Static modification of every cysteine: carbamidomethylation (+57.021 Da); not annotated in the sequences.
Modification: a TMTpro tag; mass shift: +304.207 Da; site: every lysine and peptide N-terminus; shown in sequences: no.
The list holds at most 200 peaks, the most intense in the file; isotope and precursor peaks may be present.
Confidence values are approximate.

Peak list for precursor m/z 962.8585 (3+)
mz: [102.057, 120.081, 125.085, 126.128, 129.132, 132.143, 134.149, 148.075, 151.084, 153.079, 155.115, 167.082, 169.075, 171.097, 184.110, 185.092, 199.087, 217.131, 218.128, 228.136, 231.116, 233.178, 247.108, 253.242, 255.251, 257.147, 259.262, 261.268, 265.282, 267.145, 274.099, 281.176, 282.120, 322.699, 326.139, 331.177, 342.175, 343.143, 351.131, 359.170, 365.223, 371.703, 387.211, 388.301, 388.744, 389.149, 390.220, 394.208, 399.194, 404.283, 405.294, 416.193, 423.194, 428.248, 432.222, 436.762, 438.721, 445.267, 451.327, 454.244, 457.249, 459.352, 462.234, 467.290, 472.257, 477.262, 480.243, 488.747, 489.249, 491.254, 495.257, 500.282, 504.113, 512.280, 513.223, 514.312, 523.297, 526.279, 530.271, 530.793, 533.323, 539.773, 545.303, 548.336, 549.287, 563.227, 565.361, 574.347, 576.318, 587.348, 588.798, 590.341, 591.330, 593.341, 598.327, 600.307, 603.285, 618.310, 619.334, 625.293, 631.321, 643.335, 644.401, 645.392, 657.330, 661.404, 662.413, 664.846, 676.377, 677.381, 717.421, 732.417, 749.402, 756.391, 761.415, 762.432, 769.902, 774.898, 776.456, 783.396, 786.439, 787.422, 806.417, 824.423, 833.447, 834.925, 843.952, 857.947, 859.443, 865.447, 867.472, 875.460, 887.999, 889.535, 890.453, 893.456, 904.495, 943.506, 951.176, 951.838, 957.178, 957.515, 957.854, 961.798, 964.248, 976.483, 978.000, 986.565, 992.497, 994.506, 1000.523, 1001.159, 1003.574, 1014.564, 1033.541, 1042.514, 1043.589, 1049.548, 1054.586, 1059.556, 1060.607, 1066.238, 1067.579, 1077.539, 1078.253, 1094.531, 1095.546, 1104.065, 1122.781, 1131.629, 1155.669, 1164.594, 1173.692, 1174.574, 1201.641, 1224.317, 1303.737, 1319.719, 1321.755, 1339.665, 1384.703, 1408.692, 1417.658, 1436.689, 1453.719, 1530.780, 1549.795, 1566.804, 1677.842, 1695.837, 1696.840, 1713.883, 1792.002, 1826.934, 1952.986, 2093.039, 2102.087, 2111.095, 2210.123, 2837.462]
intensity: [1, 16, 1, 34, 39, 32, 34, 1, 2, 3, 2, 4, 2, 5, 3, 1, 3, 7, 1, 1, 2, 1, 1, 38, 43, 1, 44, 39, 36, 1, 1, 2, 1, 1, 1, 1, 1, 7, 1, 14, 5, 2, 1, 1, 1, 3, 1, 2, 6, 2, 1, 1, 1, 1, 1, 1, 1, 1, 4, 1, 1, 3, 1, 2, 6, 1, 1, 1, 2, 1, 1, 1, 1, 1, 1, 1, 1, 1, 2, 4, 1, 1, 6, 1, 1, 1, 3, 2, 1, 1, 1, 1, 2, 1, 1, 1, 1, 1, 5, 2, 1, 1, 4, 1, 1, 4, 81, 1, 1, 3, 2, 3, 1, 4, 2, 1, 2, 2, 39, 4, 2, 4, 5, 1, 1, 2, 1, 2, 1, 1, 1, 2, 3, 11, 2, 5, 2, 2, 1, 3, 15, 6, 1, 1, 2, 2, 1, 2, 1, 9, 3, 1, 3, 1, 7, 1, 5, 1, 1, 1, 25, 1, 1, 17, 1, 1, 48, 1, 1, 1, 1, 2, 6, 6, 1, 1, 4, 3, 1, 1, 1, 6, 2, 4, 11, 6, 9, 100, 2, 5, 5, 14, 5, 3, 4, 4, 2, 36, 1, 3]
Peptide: VEGSESTTPFNLFIGNLNPNK
Estimated confidence: almost certain, 99%
PTMs: only the fixed ones | Elemental formula: C117[13C]14H206N28[15N]4O40 | Explained intensity: 60% | Cleavages seen: 19 of 20 | Stretches of unproven order: P9-F10
Fragment matches:
1566.804	b12
662.413	y3
1095.546	b8
129.132	tag reporter
776.456	y4
2111.095	b17
126.128	tag reporter
134.149	tag reporter
132.143	tag reporter
1060.607	y7
1077.539	b8-18
120.081	imm. F
957.178	parent-17^3+
1713.883	b13
359.170	PFN internal
1453.719	b11
889.535	y5
994.506	b7
1549.795	b12-17
1173.692	y8
472.257	PFNL internal
957.515	parent-17^3+ 13C
1174.574	b9-18
1696.840	b13-18 13C
1043.589	y7-17
806.417	b5
893.456	b6
1792.002	y13
1695.837	b13-18
1303.737	y9-17
451.327	y1
644.401	y3-18
1436.689	b11-17
565.361	y2
887.999	y13-17^2+
677.381	b4
1826.934	b14
1003.574	y6
986.565	y6-17
875.460	b6-18
717.421	y10^2+
404.283	b1
976.483	b7-18
548.336	y2-17
957.854	parent-17^3+ 13C2
1339.665	b10
587.348	y8^2+
432.222	FIGN internal
645.392	y3-17
445.267	y5^2+
533.323	b2
436.762	y5-17^2+
342.175	NLN internal
590.341	b3
228.136	NL internal

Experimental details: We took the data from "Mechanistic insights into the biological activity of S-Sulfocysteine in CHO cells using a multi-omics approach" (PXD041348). Species of origin: Cricetulus griseus. Sample conditions: run type: fraction series; strain: CHO-K1 GS; material: cells; extract: tryptic peptides, high pH reversed-phase fraction; fraction: fraction 4. Proteins were digested with trypsin. The spectra were recorded on timsTOF Pro.